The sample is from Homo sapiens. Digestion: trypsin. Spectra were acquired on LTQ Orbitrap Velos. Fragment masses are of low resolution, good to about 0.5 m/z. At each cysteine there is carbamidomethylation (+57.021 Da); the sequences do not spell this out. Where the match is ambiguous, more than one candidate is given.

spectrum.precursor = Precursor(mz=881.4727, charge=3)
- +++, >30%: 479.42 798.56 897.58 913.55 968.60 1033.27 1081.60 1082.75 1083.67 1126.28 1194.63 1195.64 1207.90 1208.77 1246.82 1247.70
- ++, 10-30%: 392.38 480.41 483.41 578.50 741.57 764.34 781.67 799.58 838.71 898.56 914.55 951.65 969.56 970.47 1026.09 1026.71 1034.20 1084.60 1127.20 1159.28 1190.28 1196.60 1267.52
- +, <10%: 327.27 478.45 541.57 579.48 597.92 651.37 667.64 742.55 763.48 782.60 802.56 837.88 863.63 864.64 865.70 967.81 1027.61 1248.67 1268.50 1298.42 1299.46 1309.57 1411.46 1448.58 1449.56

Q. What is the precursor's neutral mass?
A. The m/z less the proton mass (1.00728), all multiplied by 3, is 2641.396 Da.

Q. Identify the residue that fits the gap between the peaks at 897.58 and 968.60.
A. The spacing comes out at 71.02. That corresponds to alanine (A), residue mass 71.04.

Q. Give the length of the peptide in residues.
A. A total of 23 residues.

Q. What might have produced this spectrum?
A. NIVTEQLVALIDCFLDGYVSQLK[Label:2H(4)] (very high, 99%)

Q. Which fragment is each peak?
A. 392.38: y3 | 479.42: y4 | 578.50: y5 | 741.57: y6 | 798.56: y7 | 913.55: y8 | 1026.71: y9 | 667.64: y11^2+ | 781.67: y13^2+ | 837.88: y14^2+ | 327.27: b3 | 897.58: b8 | 968.60: b9 | 1081.60: b10 | 541.57: b10^2+ | 1194.63: b11 | 597.92: b11^2+ | 1033.27: b18^2+ | 1082.75: b19^2+ | 1126.28: b20^2+ | 1190.28: b21^2+ | 1246.82: b22^2+ | 864.64: y15-18^2+ | 951.65: b17^2+ or b9-17 | 480.41: y4 isotope | 579.48: y5 isotope | 742.55: y6 isotope | 799.58: y7 isotope | 898.56: b8 isotope | 914.55: y8 isotope | 969.56: b9 isotope | 1027.61: y9 isotope | 1195.64: b11 isotope

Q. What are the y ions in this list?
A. y3, y4, y5, y6, y7, y8, y9, y11, y13 and y14.